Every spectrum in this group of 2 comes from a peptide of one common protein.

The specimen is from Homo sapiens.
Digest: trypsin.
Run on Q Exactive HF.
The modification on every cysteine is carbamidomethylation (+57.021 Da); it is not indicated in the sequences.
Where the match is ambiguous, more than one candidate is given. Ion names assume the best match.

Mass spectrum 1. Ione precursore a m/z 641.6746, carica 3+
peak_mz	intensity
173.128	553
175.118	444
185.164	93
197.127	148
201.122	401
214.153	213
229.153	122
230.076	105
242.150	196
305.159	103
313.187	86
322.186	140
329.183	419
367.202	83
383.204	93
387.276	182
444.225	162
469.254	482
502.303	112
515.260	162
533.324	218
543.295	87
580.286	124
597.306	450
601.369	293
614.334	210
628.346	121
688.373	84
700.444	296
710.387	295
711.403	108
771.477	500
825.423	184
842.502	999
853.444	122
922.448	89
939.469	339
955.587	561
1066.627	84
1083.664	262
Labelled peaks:
* 469.254 = y3+
* 597.306 = y4+
* 175.118 = y1+
* 329.183 = int. ALGS
* 939.469 = y7+
* 710.387 = y5+
* 614.334 = b6+
* 242.150 = int. ALG
* 825.423 = y6+
* 444.225 = int. PAFQ
* 515.260 = int. PAFQA
* 197.127 = b2+
* 322.186 = y2+
* 580.286 = y4-NH3+
* 853.444 = b9-H2O+
* 628.346 = int. PAFQAL
* 305.159 = y2-NH3+
* 922.448 = y7-NH3+
* 543.295 = b5+
* 313.187 = int. QAL
Matches:
* VPAFQALGSLNDLQFFR (99%)

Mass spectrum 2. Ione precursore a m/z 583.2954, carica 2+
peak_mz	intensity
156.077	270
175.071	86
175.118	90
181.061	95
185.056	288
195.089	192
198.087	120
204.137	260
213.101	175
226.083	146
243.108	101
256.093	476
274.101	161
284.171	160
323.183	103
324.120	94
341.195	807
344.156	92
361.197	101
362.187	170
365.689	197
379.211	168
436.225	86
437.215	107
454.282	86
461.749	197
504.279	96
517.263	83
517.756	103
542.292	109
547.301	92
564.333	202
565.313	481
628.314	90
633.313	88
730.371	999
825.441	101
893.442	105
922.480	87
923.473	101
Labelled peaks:
* 156.077 = y1+
* 461.749 = y9++
* 226.083 = b2-H2O+
* 542.292 = y5+
* 825.441 = y8+
* 243.108 = y2+
* 923.473 = b9+
* 324.120 = b3-NH3+
* 344.156 = y3+
Matches:
* QDPPSVVVTSH (99%)

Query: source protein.
Zinc-alpha-2-glycoprotein (AZGP1, P25311).

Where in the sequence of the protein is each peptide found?
VPAFQALGSLNDLQFFR (44-60), QDPPSVVVTSH (204-214).

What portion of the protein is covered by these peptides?
28 of 298 residues, which is 9%.